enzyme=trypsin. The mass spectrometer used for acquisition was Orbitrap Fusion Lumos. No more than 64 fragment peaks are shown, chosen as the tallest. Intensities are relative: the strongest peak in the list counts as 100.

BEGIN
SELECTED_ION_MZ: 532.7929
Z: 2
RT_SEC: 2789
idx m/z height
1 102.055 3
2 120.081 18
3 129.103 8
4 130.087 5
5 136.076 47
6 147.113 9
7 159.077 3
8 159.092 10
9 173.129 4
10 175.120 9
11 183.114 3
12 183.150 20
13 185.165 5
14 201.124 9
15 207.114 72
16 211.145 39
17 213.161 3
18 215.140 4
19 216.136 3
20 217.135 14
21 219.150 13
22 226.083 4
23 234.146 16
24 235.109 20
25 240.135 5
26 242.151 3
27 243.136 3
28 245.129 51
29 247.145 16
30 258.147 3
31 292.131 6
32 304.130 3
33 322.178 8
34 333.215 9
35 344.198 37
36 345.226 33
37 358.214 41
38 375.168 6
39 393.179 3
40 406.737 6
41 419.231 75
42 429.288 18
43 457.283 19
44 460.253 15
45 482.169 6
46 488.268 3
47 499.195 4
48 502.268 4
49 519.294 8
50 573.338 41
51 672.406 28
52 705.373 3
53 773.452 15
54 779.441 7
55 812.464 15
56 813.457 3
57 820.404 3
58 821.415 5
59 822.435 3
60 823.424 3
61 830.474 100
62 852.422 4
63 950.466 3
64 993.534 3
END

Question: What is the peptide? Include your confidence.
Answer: AYGTVIDGLR, high

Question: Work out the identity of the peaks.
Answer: 830.47 [y8], 207.11 [a2], 136.08 [Imm-Y], 573.34 [y5], 345.23 [y3], 672.41 [y6], 235.11 [b2], 460.25 [y4], 812.46 [y8-H2O], 773.45 [y7], 201.12 [internal-TV], 175.12 [y1], 375.17 [b4-H2O], 406.74 [y8-H2O++], 292.13 [b3], 240.14 [internal-GTV-H2O], 185.17 [internal-VI-CO], 173.13 [internal-TV-CO], 393.18 [b4], 183.11 [internal-TV-H2O], 159.08 [internal-GT], 813.46 [y8-NH3], 213.16 [internal-VI], 258.15 [internal-GTV], 488.27 [y9-H2O++], 993.53 [y9]